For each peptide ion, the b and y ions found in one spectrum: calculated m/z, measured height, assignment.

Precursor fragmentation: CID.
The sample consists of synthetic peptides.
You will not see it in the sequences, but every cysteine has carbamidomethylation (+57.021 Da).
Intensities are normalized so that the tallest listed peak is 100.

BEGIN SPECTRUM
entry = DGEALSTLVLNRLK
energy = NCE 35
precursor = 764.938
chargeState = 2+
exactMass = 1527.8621
"260.197","2" [y2]
"302.098","6" [b3]
"373.135","13" [b4]
"416.298","6" [y3]
"428.292","1" [y7++]
"478.816","1" [y8++]
"486.219","10" [b5]
"522.332","8" [y9++]
"530.341","26" [y4]
"573.251","3" [b6]
"578.874","16" [y10++]
"614.393","34" [y11++]
"635.344","6" [b12++]
"643.425","56" [y5]
"674.299","3" [b7]
"678.914","5" [y12++]
"691.886","1" [b13++]
"707.425","100" [y13++]
"742.493","58" [y6]
"787.383","4" [b8]
"855.577","32" [y7]
"886.452","6" [b9]
"956.625","38" [y8]
"999.536","3" [b10]
"1043.657","80" [y9]
"1113.579","1" [b11]
"1156.741","17" [y10]
"1227.778","5" [y11]
"1269.680","9" [b12]
"1356.821","1" [y12]
"1382.764","10" [b13]
END SPECTRUM

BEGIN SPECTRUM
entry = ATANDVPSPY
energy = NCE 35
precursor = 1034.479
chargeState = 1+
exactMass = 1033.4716
"358.172","1" [b4]
"366.166","3" [y3]
"463.219","100" [y4]
"473.199","2" [b5]
"562.287","7" [y5]
"572.267","41" [b6]
"669.320","2" [b7]
"677.314","1" [y6]
"756.352","18" [b8]
"791.357","2" [y7]
"853.405","3" [b9]
"862.394","4" [y8]
"963.442","1" [y9]
END SPECTRUM

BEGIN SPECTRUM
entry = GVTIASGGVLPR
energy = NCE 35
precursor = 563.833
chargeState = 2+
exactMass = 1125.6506
"175.119","5" [y1]
"258.145","9" [b3]
"272.172","100" [y2]
"343.203","5" [y7++]
"371.229","13" [b4]
"385.256","99" [y3]
"435.264","3" [y9++]
"442.266","34" [b5]
"484.324","12" [y4]
"485.788","28" [y10++]
"529.298","32" [b6]
"535.322","1" [y11++]
"541.346","33" [y5]
"586.320","14" [b7]
"598.367","58" [y6]
"643.341","7" [b8]
"685.399","74" [y7]
"742.409","73" [b9]
"756.436","61" [y8]
"855.493","94" [b10]
"869.520","10" [y9]
"952.546","2" [b11]
"970.568","4" [y10]
END SPECTRUM